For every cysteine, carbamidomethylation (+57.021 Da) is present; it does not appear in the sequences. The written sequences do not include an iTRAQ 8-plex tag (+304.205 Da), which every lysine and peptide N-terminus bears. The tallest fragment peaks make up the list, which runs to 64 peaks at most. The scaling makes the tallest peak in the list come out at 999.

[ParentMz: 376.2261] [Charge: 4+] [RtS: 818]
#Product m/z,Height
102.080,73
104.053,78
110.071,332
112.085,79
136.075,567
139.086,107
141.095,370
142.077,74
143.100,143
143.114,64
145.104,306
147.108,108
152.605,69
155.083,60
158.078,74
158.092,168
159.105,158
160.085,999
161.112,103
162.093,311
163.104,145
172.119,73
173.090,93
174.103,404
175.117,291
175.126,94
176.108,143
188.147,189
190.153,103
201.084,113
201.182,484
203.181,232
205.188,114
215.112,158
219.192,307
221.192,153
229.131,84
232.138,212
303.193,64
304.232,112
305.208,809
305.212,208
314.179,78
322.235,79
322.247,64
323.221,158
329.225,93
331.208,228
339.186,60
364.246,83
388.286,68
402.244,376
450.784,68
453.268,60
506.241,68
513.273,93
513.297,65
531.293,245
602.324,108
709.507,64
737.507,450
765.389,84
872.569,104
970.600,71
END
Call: KYAEAVGR 0.99
Mods: only the fixed ones; Formula: C53[13C]14H112N18[15N]2O18; Calculated monoisotopic mass: 1500.8874 Da; Matched intensity: 31%; Bonds covered: 7 of 7; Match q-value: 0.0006; From protein: Phosphoglycerate kinase 1 (Pgk1, P09411); Species: Mus musculus; Neutral mass: 1500.875 Da
Fragment ions: imm. R-NH3 = 112.09, imm. Y = 136.08, y(1)-NH3+ = 158.09, y(1)+ = 175.12, y(2)-NH3+ = 215.11, y(2)+ = 232.14, cleaved tag = 305.21, y(3)-NH3+ = 314.18, y(3)+ = 331.21, y(4)+ = 402.24, b(2)++ = 450.78, y(5)-H2O+ = 513.27, y(5)+ = 531.29, y(6)+ = 602.32, a(1)+ = 709.51, b(1)+ = 737.51, y(7)+ = 765.39, a(2)+ = 872.57

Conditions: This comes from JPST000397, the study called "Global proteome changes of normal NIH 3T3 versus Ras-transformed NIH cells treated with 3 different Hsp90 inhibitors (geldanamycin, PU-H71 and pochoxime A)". organism=Mus musculus. Proteolytic enzyme: trypsin. The instrument used was TripleTOF 5600.